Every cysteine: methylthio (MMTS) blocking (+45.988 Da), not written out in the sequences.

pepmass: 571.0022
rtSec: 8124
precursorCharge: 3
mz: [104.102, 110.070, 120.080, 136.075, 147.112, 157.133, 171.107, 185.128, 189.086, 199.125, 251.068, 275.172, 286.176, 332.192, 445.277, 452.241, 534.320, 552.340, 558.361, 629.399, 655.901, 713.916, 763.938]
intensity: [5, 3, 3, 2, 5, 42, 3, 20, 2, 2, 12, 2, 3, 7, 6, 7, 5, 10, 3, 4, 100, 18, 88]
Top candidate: ALTDPARPFLAILGGAK
Posterior probability: 99%
Next best: none
Modifications: none; Chemical formula: C79H131N21O21; Calculated monoisotopic mass: 1709.9828 Da; Precursor mass error: +1.1 ppm; Backbone bonds with an ion: 9 of 16; Source protein: Phosphoglycerate kinase (HPBE_LOCUS20431, A0A183GDT5); Organism: Heligmosomoides polygyrus
Fragment matches: 147.112 is y(1) | 275.172 is y(3) | 332.192 is y(4) | 445.277 is y(5) | 558.361 is y(6) | 629.399 is y(7) | 655.901 is y(13) 2+ | 763.938 is y(15) 2+ | 185.128 is b(2) | 286.176 is b(3) | 157.133 is a(2) | 120.080 is Imm-F

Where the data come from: Organism(s): Heligmosomoides polygyrus bakeri. Experimental condition: material: excretory-secretory products; time: L4 stage (6 days post infection). Proteolytic enzyme: trypsin. The instrument in this experiment was LTQ Orbitrap Elite.